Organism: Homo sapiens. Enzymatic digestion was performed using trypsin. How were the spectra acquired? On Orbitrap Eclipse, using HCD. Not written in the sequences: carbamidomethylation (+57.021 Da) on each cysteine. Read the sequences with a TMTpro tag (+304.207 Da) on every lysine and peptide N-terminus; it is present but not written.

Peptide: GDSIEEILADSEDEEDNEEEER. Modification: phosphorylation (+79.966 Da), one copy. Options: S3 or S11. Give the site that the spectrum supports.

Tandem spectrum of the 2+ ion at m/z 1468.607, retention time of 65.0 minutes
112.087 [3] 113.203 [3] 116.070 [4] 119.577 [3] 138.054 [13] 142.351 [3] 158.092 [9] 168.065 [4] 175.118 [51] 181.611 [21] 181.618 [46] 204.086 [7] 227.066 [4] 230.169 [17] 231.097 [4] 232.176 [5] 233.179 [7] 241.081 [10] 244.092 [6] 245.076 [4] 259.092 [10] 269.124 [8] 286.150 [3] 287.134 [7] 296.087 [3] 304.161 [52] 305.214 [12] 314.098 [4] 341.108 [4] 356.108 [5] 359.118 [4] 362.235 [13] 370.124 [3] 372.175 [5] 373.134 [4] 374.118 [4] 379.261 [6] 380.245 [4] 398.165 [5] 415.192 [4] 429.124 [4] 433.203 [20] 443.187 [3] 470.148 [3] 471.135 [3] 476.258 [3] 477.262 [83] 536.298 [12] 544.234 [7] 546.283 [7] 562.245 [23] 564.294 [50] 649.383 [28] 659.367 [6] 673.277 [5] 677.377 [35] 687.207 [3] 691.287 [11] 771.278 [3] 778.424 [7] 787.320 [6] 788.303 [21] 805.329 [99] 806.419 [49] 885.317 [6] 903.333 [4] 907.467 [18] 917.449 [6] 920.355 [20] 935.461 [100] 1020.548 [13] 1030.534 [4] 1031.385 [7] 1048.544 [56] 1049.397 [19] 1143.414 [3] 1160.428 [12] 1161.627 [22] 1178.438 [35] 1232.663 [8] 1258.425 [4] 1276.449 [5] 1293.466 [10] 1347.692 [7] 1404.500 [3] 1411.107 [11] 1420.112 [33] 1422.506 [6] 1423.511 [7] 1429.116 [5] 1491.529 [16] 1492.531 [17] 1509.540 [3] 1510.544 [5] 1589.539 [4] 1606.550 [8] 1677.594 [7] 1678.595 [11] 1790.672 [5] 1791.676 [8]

b3+ at 564.294, b6+ at 935.461 and b7+ at 1048.544 will fit S11 but will not fit S3. The answer is S11, corresponding to GDSIEEILADS(+79.97)EDEEDNEEEER.

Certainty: 0.99
What each peak is: 112.087 is imm. R-NH3 | 158.092 is y1-NH3+ | 175.118 is y1+ | 227.066 is internal ED-H2O | 231.097 is internal EE-CO | 241.081 is internal EE-H2O | 244.092 is internal NE | 245.076 is internal ED | 259.092 is internal EE | 286.150 is y2-H2O+ | 287.134 is y2-NH3+ | 304.161 is y2+ | 305.214 is whole tag | 341.108 is internal EDN-H2O | 356.108 is internal EDE-H2O | 359.118 is internal EDN | 362.235 is b1+ | 372.175 is internal IEE | 373.134 is internal NEE | 374.118 is internal EDE | 415.192 is y3-H2O+ | 433.203 is y3+ | 477.262 is b2+ | 536.298 is a3+ | 544.234 is y4-H2O+ | 546.283 is b3-H2O+ | 562.245 is y4+ | 564.294 is b3+ | 649.383 is a4+ | 659.367 is b4-H2O+ | 673.277 is y5-H2O+ | 677.377 is b4+ | 691.287 is y5+ | 778.424 is a5+ | 787.320 is y6-H2O+ | 788.303 is y6-NH3+ | 805.329 is y6+ | 806.419 is b5+ | 903.333 is y7-NH3+ | 907.467 is a6+ | 917.449 is b6-H2O+ | 920.355 is y7+ | 935.461 is b6+ | 1020.548 is a7+ | 1030.534 is b7-H2O+ | 1031.385 is y8-H2O+ | 1048.544 is b7+ | 1049.397 is y8+ | 1160.428 is y9-H2O+ | 1161.627 is b8+ | 1178.438 is y9+ | 1232.663 is b9+ | 1276.449 is y10-NH3+ | 1293.466 is y10+ | 1347.692 is b10+ | 1404.500 is y11-H2O+ | 1422.506 is y11+ | 1423.511 is y11+ iso1 | 1491.529 is y12-H3PO4+ | 1492.531 is y12-H3PO4+ iso1 | 1606.550 is y13-H3PO4+ | 1677.594 is y14-H3PO4+ | 1678.595 is y14-H3PO4+ iso1 | 1790.672 is y15-H3PO4+ | 1791.676 is y15-H3PO4+ iso1